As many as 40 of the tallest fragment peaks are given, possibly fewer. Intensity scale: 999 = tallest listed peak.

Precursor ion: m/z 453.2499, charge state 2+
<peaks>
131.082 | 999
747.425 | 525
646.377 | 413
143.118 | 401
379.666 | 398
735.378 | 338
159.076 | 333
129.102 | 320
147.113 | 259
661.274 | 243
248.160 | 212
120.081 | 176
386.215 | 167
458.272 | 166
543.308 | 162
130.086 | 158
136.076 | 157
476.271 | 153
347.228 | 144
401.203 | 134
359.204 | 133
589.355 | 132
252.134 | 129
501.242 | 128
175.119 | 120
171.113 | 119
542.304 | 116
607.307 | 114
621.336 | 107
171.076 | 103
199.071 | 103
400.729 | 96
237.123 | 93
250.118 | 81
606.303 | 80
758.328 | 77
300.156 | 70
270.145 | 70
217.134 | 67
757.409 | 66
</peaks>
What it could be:
* SATGLEVTK (prob. 99%)
Mass error: -1.5 ppm
Share of listed intensity explained: 57%
Bonds covered: 7 of 8
Observed mass: 904.485 Da
Residues whose order the peaks leave open: S1-A2
Fragment ions: y1+ (147.113), y2+ (248.160), y3+ (347.228), y4+ (476.271), y5+ (589.355), y6+ (646.377), y7+ (747.425), b2+ (159.076), y1-H2O+ (129.102), y1-NH3+ (130.086), y8-H2O++ (400.729), a2+ (131.082), int GL-CO (143.118), int GL (171.113), int GLE (300.156), int TGLE (401.203)
Likely interfering peptide: FPC[+57.0215]DGPGR (2+, m/z 453.20): y1+ (175.119), y4+ (386.215), y5+ (501.242), y6+ (661.274), y7+ (758.328)

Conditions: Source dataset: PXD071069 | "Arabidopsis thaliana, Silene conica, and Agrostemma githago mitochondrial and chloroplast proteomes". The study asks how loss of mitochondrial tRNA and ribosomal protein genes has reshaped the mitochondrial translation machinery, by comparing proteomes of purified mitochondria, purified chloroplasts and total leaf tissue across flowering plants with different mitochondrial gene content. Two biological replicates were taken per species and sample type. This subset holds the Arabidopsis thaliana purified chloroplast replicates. Experimental condition: organism: Arabidopsis thaliana; strain: Col-0; material: purified chloroplasts from rosette leaves; time: about 9 weeks after sowing; medium: potting mix, short day (10 h light); extract: PreOmics iST lysis, S-trap tryptic digest. The protein sample was treated with trypsin for digestion. The measurements used Q Exactive HF as the mass spectrometer and HCD for fragmentation.